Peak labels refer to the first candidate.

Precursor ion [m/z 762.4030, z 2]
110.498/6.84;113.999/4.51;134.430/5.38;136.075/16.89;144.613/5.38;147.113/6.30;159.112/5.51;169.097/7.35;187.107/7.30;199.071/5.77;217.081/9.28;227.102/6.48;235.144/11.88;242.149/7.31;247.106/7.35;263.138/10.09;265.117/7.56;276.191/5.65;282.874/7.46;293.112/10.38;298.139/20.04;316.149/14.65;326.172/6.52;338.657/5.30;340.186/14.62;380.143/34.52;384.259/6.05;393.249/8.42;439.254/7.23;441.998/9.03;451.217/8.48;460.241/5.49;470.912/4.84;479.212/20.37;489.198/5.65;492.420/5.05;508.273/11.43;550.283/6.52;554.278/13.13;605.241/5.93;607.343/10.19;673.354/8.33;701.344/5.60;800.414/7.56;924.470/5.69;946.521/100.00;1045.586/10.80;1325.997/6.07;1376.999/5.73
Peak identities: {"136.075": "imm. Y", "147.113": "y1", "159.112": "a2", "169.097": "b2-H2O", "187.107": "b2", "199.071": "int(SE-H2O)", "217.081": "int(SE)", "227.102": "int(PE)", "235.144": "int(YV-CO)", "263.138": "int(YV)", "265.117": "int(EY-CO)", "293.112": "int(EY)", "298.139": "b3-H2O", "316.149": "b3", "326.172": "int(VPE)", "340.186": "int(PEI)", "380.143": "int(SEY)", "393.249": "y3", "439.254": "int(VPEI)", "451.217": "a4", "479.212": "b4", "508.273": "y4", "554.278": "int(PEIVD)", "607.343": "y5", "701.344": "int(PEIVDF)", "946.521": "y8", "1045.586": "y9"}
Ranked matches:
1) VSEYVPEIVDFVK 99%
Modified residues: none
Chemical formula: C72H110N14O22
Calculated monoisotopic mass: 1522.7919 Da
Precursor error: -0.3 ppm
Intensity explained: 74%
Bonds covered: 8 of 12
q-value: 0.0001
Precursor neutral mass: 1522.791 Da
Order not shown by the fragments: V1-S2, P6-I8, F11-V12

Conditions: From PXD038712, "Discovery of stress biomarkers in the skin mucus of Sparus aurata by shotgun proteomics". Taxon: Sparus aurata. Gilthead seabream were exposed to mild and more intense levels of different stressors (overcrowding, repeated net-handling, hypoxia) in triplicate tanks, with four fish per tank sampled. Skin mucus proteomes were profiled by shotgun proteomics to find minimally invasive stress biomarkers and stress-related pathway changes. Experimental condition: material: skin mucus; treatment: hypoxia. The protease used was trypsin. The spectra were recorded on Q Exactive.